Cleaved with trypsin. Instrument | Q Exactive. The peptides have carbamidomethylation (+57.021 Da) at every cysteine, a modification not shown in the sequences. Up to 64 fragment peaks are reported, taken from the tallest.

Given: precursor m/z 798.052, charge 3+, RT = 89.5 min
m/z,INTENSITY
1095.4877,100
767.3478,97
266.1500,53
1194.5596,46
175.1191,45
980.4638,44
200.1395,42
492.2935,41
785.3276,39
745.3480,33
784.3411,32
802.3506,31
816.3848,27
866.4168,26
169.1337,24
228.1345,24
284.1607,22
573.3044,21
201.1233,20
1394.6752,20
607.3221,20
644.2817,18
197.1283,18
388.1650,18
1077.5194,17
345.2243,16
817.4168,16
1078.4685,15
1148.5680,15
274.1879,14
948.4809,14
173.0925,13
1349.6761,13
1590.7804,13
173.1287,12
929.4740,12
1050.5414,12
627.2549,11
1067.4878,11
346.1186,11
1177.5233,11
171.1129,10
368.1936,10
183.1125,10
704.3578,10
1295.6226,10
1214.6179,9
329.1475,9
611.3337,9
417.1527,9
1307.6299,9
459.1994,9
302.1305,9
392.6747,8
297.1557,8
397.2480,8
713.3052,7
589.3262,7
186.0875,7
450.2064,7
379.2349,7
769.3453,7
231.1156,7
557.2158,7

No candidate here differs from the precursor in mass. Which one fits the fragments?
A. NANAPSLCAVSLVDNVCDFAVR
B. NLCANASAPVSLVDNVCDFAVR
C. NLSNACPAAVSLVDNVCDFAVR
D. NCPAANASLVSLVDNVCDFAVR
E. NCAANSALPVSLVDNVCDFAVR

The answer is NLCANASAPVSLVDNVCDFAVR, option B.

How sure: firm
Matched peaks:
175.1191: y1 +R
274.1879: y2 +V
345.2243: y3 +A
492.2935: y4 +F
607.3221: y5 +D
767.3478: y6 +C
866.4168: y7 +V
980.4638: y8 +N
1095.4877: y9 +D
1194.5596: y10 +V
1307.6299: y11 +L
1394.6752: y12 +S
1590.7804: y14 +PV
228.1345: b2 +NL
388.1650: b3 +C
459.1994: b4 +A
644.2817: b6 +NA
802.3506: b8 +SA
1078.4685: y9-NH3
1177.5233: y10-NH3
627.2549: b6-NH3
713.3052: b7-H2O
784.3411: b8-H2O
785.3276: b8-NH3
1067.4878: b11-H2O
200.1395: a2
169.1337: int. PV-CO
171.1129: int. AV
173.1287: int. SL-CO
183.1125: int. SL-H2O
186.0875: int. AN
197.1283: int. PV
201.1233: int. SL
266.1500: int. PVS-H2O
284.1607: int. PVS
329.1475: int. VDN
346.1186: int. CAN
417.1527: int. CANA